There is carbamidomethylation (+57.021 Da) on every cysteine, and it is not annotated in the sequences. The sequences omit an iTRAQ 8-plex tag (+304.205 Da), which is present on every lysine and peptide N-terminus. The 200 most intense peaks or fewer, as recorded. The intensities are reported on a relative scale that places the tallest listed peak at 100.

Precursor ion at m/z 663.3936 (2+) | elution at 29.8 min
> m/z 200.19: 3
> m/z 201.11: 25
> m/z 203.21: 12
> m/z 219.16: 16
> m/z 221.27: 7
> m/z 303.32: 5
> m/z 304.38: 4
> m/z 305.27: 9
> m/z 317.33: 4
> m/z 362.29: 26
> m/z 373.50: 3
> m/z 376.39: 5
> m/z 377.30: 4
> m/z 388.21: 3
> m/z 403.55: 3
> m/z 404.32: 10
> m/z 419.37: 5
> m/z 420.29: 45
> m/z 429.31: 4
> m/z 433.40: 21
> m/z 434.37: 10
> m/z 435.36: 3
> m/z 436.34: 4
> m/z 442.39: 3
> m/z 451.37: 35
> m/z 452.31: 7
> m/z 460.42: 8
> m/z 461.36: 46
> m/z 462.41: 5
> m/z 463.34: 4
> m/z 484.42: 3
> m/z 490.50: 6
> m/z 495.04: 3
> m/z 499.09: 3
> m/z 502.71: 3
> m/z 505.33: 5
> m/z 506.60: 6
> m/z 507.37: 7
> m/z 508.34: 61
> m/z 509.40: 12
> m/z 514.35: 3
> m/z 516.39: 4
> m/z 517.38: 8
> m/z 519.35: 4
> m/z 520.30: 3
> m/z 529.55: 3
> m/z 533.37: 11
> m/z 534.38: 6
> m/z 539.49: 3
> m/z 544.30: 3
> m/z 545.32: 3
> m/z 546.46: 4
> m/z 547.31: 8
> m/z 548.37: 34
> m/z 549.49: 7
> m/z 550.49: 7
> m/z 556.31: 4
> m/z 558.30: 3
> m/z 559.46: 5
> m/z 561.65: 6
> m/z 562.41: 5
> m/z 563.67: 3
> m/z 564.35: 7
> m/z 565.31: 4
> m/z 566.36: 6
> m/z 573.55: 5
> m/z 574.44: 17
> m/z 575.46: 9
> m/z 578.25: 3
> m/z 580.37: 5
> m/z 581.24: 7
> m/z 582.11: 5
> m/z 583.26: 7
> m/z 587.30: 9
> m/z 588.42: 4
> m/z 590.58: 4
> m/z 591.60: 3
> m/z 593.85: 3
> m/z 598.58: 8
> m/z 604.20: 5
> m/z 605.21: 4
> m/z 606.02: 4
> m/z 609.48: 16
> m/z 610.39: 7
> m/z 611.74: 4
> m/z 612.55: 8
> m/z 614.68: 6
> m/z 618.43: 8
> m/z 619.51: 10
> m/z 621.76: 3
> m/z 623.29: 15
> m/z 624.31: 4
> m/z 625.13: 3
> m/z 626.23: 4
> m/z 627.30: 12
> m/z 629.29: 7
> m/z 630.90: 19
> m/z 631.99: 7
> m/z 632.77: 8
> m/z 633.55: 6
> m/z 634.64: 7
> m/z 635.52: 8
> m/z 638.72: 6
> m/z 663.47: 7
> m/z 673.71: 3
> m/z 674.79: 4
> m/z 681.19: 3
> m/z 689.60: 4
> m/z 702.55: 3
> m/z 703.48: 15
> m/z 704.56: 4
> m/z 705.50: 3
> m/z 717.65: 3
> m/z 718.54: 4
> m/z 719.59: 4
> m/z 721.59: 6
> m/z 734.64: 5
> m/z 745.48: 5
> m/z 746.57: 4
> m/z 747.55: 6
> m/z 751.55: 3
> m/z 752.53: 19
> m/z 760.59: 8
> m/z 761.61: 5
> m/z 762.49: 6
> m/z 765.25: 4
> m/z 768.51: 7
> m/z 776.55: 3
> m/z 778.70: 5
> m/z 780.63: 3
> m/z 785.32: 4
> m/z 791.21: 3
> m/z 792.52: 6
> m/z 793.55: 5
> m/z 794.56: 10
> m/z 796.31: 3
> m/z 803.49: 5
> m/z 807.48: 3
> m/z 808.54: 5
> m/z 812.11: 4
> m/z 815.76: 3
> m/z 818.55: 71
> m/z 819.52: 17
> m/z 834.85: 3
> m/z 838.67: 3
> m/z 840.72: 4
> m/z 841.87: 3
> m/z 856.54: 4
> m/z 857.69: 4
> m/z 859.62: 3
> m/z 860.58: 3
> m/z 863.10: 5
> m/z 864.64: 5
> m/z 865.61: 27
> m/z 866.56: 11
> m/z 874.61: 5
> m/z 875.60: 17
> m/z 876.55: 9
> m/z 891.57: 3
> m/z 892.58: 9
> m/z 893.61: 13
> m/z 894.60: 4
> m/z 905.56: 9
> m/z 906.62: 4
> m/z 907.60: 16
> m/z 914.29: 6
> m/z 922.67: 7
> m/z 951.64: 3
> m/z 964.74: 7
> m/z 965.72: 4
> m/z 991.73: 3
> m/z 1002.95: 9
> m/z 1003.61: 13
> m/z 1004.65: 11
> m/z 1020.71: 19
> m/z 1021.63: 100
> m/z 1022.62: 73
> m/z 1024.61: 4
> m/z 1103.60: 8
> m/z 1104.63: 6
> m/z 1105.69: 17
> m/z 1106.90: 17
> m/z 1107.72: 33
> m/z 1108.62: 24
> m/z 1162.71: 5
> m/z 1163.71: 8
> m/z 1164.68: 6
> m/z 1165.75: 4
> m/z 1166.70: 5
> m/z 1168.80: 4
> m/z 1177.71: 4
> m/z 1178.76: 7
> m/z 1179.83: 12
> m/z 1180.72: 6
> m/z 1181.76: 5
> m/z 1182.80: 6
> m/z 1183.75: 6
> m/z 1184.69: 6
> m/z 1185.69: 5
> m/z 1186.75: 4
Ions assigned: 451.37 -> y1, 508.34 -> y2, 623.29 -> y3, 752.53 -> y4, 865.61 -> y5, 362.29 -> b1, 461.36 -> b2, 574.44 -> b3, 703.48 -> b4, 818.55 -> b5, 875.60 -> b6, 546.46 -> a3, 433.40 -> a2 or y1-H2O, 452.31 -> y1 isotope, 462.41 -> b2 isotope, 509.40 -> y2 isotope, 624.31 -> y3 isotope, 704.56 -> b4 isotope, 819.52 -> b5 isotope, 866.56 -> y5 isotope, 876.55 -> b6 isotope
Proposed sequence: GVLEDGK
Est. probability: 99%
Other candidates: n/a
Calculated mass: 1324.7812 Da; Mass error: -6.4 ppm; Matched intensity: 25%; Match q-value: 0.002; Protein match: Disks large-associated protein 4 (Dlgap4, P97839); Residues: 172-178; Residues the ladder does not order: none

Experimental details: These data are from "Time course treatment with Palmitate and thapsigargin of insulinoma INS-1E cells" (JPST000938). The specimen is from Rattus rattus. The sample: material: INS-1E insulinoma cells; strain: INS-1E. Cleaved with trypsin. How were the spectra acquired? On LTQ Orbitrap Velos, using CID. Low-resolution MS/MS; allow 0.5 m/z on fragment masses.